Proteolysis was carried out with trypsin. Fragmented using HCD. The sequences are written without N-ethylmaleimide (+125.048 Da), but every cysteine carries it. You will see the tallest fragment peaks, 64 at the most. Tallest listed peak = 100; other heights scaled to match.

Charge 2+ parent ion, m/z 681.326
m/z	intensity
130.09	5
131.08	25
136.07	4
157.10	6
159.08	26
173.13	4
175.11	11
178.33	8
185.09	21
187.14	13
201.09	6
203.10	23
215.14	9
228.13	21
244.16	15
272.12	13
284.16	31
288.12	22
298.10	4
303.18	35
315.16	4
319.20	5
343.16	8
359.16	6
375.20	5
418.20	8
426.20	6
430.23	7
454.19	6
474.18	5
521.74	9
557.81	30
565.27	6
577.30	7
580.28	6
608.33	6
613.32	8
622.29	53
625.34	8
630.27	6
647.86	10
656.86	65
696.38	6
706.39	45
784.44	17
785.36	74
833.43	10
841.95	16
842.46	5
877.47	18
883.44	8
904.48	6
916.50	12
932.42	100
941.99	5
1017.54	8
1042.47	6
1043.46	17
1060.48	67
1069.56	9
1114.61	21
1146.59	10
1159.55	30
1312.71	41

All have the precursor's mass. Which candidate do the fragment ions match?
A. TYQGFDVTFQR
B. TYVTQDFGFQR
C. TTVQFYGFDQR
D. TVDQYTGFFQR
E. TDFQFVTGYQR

Best fit: C
Matches among the b and y ions: 1 for A, 1 for B, 12 for C, 1 for D and 1 for E.

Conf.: 0.99
Fragment annotation:
* 136.07 = Imm-Y
* 175.11 = a2
* 185.09 = b2-H2O
* 203.10 = b2
* 228.13 = VQ internal
* 284.16 = b3-H2O
* 303.18 = y2
* 375.20 = VQF internal
* 418.20 = y3
* 430.23 = b4
* 521.74 = y8-H2O++
* 565.27 = y4
* 577.30 = b5
* 580.28 = y9++
* 622.29 = y5
* 785.36 = y6
* 932.42 = y7
* 1043.46 = y8-NH3
* 1060.48 = y8
* 1159.55 = y9